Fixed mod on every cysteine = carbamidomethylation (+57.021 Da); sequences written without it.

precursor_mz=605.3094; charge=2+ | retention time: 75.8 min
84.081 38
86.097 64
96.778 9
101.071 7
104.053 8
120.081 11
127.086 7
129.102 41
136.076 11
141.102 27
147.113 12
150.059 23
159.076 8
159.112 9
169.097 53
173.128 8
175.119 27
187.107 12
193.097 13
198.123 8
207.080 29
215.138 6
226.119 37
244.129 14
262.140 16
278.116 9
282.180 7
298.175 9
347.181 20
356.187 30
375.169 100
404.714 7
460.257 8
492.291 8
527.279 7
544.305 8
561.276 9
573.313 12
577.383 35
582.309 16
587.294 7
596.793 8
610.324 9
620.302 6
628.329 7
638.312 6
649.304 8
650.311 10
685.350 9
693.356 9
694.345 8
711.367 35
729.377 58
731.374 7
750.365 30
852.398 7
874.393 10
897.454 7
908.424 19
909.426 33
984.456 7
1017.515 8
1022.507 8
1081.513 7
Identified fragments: {"y1 +K": 147.113, "y2 +S(fo)": 262.140, "y6": 750.365, "y9 +AM(ox)L": 1081.513, "b4": 460.257, "y1-H2O": 129.102, "y2-H2O": 244.129, "p-CH4SO^2": 573.313, "p-NH3^2": 596.793, "imm. K-NH3": 84.081, "imm. L/I": 86.097, "imm. M": 104.053, "imm. Y": 136.076}
Proposed sequence: KAM(ox)LPVYES(fo)K
Confidence in the match: 0.40
Other contenders: other 0.60
Neutral mass: 1208.604 Da

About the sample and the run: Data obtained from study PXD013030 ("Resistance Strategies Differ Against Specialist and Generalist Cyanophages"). The sample: organism: Synechococcus; treatment: cyanophage infection. The protein sample was treated with trypsin for digestion. Fragmentation by HCD; spectra measured on Q Exactive.